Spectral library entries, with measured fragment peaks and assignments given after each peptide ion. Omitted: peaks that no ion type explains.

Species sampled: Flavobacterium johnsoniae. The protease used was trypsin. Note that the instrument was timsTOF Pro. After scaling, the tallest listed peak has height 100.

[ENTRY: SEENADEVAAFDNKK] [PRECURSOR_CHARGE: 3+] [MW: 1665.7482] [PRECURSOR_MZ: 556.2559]
389.246(12) y3,
397.216(13) y7++,
430.157(39) int. ENAD,
460.164(23) b4,
502.263(18) y9-H2O++,
504.280(36) y4,
568.785(12) y10++,
604.296(39) y11++,
646.229(19) b6,
651.350(52) y5,
661.330(37) y12++,
704.370(12) y6-H2O,
716.832(23) y13-H2O++,
722.380(48) y6,
790.365(13) y14++,
793.419(100) y7,
1432.688(47) y13-H2O,
1450.695(46) y13
Assignment confidence: firm, 99%

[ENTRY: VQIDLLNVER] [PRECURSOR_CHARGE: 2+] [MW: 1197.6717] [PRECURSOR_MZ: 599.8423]
341.218(19) b3,
456.240(4) b4,
517.275(17) y4,
541.306(23) y9-H2O++,
569.330(6) b5,
613.325(7) y5-NH3,
630.358(13) y5,
743.438(28) y6,
858.465(86) y7,
971.552(100) y8
Assignment confidence: firm, 99%

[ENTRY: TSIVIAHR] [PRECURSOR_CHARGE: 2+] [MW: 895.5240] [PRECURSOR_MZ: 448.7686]
295.149(2) y2-NH3,
302.171(3) b3,
312.178(3) y2,
322.188(7) int. IAH,
383.215(20) y3,
479.270(3) y4-NH3,
496.299(72) y4,
595.367(100) y5,
708.449(26) y6
Assignment confidence: firm, 99%